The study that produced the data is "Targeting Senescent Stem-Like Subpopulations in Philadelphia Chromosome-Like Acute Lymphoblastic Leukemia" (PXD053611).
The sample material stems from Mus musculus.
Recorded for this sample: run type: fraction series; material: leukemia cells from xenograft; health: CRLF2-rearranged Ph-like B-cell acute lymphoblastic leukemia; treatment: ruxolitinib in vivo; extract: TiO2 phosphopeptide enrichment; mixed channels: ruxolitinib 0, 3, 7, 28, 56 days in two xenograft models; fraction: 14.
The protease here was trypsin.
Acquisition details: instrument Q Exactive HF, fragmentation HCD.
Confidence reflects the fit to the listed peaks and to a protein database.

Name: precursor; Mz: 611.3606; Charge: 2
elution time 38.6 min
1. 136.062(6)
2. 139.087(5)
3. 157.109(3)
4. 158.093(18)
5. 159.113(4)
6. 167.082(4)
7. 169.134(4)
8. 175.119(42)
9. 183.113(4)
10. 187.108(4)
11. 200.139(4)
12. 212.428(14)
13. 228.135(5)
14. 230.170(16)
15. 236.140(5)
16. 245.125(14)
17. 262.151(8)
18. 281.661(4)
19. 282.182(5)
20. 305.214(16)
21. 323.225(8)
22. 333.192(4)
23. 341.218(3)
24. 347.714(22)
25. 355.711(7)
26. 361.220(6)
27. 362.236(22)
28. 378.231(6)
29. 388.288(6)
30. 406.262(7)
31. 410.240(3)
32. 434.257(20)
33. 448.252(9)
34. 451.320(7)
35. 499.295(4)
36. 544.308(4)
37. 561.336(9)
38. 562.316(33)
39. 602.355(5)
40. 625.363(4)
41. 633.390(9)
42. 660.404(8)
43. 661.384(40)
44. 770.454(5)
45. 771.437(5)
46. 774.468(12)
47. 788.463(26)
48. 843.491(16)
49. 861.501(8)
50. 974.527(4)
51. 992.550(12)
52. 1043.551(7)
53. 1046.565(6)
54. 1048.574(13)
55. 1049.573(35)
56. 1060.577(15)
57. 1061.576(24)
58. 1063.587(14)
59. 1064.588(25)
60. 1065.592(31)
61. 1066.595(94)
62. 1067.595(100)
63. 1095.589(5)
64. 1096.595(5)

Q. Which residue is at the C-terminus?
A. Arginine (R).

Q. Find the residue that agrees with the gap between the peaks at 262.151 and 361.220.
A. Delta = 99.069; match: valine (V) (residue mass 99.068).

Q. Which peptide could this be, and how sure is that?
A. (tmtpro)-EQVLSVSR (near certain, 99%)

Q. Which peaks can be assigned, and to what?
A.
mz,ion
175.119,y1
262.151,y2
361.220,y3
448.252,y4
561.336,y5
660.404,y6
788.463,y7
434.257,b1
562.316,b2
661.384,b3
774.468,b4
861.501,b5
157.109,y1-18
158.093,y1-17
245.125,y2-17
770.454,y7-18
771.437,y7-17
544.308,b2-18
843.491,b5-18
406.262,a1
633.390,a3
602.355,prec-18^2+
341.218,internal QVL
305.214,intact tag

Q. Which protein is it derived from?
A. Lysosome-associated membrane glycoprotein 2 (Lamp2, P17047), residues 339 to 346.

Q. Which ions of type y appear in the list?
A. y1, y2, y3, y4, y5, y6 and y7.

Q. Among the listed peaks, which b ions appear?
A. b1, b2, b3, b4 and b5.